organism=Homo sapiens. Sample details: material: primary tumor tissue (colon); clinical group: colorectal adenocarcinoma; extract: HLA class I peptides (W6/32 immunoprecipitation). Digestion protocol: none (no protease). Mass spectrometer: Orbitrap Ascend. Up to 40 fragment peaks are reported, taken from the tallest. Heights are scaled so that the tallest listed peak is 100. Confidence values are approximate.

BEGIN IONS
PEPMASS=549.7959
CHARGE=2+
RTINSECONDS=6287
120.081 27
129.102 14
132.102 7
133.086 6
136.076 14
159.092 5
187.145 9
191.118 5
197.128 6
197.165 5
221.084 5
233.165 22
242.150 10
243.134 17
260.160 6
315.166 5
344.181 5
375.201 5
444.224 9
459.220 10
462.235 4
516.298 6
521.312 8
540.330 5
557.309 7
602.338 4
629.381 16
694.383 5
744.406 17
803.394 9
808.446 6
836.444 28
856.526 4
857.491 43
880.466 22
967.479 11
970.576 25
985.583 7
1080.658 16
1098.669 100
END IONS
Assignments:
m/z 132.102: y1
m/z 260.160: y2
m/z 375.201: b3
m/z 462.235: b4
m/z 967.479: b8
m/z 242.150: y2-H2O
m/z 243.134: y2-NH3
m/z 344.181: y3-NH3
m/z 444.224: b4-H2O
m/z 557.309: b5-H2O
m/z 233.165: a2
m/z 315.166: int(LNS)
m/z 120.081: immonium F
m/z 136.076: immonium Y
Putative peptide: FLNSIYTQL
Confidence in the match: very strong
Mods: none | Bond coverage: 4 of 8 | Source protein: Mucin-5B (MUC5B, Q9HC84) | Location: 501-509 | Precursor neutral mass: 1097.577 Da
Likely co-fragmented peptide: KLLDLMPRL, 2+, precursor 549.84. Ions: y4 516.298, y5 629.381, y6 744.406, y7 857.491, y8 970.576